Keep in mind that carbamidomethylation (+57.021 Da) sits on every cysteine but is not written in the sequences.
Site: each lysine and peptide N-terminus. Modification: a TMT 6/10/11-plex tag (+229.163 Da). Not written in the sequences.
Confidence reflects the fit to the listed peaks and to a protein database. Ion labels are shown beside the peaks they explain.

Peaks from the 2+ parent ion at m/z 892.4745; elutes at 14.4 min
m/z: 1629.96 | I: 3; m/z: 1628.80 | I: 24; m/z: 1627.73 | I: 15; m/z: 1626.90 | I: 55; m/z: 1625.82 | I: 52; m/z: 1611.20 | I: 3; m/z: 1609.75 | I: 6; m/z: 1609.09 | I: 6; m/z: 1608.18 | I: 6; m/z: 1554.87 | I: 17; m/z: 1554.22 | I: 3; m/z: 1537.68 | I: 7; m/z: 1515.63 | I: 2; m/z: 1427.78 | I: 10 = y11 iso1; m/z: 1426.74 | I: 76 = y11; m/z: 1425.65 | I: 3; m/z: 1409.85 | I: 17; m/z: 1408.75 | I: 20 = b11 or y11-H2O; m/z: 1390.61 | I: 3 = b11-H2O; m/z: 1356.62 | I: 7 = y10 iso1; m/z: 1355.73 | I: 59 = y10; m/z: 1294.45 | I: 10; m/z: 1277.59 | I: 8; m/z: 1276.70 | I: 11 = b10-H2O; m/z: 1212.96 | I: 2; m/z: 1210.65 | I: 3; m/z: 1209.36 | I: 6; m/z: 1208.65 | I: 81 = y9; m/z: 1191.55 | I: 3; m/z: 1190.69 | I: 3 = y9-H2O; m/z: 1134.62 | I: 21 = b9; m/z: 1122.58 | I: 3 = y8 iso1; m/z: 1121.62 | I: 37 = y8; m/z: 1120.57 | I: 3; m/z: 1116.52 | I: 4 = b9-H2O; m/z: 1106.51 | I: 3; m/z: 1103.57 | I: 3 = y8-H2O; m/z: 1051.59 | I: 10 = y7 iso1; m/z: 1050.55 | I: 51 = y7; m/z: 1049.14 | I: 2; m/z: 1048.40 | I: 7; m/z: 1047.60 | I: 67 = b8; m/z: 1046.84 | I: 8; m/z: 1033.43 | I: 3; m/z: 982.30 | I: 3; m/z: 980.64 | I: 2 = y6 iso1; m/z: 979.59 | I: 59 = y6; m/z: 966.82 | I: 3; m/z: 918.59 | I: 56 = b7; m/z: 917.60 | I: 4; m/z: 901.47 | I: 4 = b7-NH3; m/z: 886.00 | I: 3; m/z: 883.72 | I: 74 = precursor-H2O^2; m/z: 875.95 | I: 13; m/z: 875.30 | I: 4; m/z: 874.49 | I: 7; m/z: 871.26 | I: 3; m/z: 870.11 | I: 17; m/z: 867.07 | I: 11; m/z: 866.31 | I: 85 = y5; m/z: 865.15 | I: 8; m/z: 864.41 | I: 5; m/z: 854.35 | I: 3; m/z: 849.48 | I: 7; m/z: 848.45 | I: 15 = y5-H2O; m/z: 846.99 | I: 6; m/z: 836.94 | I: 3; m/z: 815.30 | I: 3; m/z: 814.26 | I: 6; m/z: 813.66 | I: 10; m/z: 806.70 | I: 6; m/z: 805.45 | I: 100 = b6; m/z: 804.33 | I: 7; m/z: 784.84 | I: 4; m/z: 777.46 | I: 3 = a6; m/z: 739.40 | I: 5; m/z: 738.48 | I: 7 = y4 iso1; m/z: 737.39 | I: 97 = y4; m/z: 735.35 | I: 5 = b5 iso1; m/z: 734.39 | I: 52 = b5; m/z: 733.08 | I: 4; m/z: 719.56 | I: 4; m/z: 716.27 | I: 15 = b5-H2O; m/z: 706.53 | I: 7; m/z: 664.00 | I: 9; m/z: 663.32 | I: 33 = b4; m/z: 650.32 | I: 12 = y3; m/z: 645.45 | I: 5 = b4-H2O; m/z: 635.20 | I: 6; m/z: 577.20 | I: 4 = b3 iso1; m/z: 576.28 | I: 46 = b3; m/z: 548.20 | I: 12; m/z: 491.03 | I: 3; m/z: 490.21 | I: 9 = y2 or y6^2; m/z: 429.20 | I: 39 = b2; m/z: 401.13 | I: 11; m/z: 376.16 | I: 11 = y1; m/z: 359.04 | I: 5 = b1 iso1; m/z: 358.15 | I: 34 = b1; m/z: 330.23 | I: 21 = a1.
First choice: QAFSAAIESCNK, 0.99
Mods: only the fixed ones
Molecular formula: C71[13C]8H128N18[15N]2O24S
Matched intensity: 73%
Cleavages seen: 10 of 11
Protein: Peptidyl-prolyl cis-trans isomerase FKBP4 (FKBP4, Q02790)
Measured neutral mass: 1782.934 Da

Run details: Organism(s): Homo sapiens. Recorded for this sample: material: cell line lysate. Digestion protease: trypsin. Instrument: Orbitrap Fusion, CID. Fragment tolerance: 0.5 m/z.